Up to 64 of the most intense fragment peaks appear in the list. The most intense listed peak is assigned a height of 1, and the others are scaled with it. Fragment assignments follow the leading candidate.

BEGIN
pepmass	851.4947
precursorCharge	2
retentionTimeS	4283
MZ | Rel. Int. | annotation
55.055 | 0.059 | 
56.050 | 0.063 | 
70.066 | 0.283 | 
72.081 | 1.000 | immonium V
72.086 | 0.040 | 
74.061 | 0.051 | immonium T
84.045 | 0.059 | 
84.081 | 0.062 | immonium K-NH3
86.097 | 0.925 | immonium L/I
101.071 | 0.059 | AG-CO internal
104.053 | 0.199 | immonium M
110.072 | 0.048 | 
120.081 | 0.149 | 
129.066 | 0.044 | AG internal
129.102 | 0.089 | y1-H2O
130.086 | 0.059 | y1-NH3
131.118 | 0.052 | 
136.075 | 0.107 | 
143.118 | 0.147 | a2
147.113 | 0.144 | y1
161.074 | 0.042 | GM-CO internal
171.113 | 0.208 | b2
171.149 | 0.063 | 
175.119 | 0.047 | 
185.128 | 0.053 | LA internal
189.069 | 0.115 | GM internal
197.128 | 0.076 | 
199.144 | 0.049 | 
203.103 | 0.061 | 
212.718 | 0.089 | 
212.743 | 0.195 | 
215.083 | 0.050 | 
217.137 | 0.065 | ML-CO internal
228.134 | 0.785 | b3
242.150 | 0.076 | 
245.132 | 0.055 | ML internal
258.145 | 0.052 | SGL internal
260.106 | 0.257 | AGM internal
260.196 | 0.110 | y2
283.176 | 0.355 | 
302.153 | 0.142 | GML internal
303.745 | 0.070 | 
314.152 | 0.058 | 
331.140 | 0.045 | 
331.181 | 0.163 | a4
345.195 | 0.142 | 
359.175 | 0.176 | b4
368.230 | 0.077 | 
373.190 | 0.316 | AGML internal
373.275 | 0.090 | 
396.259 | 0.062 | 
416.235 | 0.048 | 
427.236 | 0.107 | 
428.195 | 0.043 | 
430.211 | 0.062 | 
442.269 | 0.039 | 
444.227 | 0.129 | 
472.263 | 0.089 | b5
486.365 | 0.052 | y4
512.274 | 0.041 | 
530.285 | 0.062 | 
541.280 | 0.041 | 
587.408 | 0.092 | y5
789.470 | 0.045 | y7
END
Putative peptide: VAGMLASGLISDTLLLK (prob. 99%)
Modified residues: none
Calculated mass: 1700.9746 Da
Intensity explained: 65%
Bonds covered: 9 of 16
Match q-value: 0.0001
Neutral mass: 1700.975 Da

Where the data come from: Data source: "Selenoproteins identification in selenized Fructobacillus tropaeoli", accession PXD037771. The sample under study is from Fructobacillus tropaeoli. Peptides were produced with trypsin as the protease. Data were collected with HCD fragmentation on Q Exactive HF.